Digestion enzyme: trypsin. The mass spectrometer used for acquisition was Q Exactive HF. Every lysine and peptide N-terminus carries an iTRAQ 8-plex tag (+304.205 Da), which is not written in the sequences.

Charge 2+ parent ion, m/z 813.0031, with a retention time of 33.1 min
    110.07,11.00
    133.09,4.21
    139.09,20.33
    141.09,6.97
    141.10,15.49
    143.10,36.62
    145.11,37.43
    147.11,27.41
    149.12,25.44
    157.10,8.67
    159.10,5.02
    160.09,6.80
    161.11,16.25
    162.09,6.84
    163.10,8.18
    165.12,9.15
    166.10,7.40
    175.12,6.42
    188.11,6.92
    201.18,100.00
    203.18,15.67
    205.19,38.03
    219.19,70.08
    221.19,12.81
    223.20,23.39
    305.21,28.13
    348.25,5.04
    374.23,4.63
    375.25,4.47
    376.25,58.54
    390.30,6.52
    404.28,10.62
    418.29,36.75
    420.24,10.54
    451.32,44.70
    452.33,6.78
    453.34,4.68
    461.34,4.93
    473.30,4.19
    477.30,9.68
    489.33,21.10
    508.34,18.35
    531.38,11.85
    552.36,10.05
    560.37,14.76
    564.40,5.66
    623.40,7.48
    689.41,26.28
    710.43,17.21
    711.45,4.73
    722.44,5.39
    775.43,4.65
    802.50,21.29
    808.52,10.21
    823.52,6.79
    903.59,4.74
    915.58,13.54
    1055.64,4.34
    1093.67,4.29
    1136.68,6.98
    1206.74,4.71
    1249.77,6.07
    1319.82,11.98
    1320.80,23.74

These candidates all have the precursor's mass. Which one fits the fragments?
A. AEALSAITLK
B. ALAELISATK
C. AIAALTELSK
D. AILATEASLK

ALAELISATK (B). Count the b and y ions that match: 5 for A, 13 for B, 6 for C and 6 for D.

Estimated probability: 99%
Fragment ions:
  305.21 tag ion
  348.25 a(1)
  376.25 b(1)
  451.32 y(1)
  461.34 a(2)
  489.33 b(2)
  552.36 y(2)
  560.37 b(3)
  623.40 y(3)
  689.41 b(4)
  710.43 y(4)
  802.50 b(5)
  823.52 y(5)
  915.58 b(6)
  1055.64 b(8)-H2O
  1136.68 y(8)
  1249.77 y(9)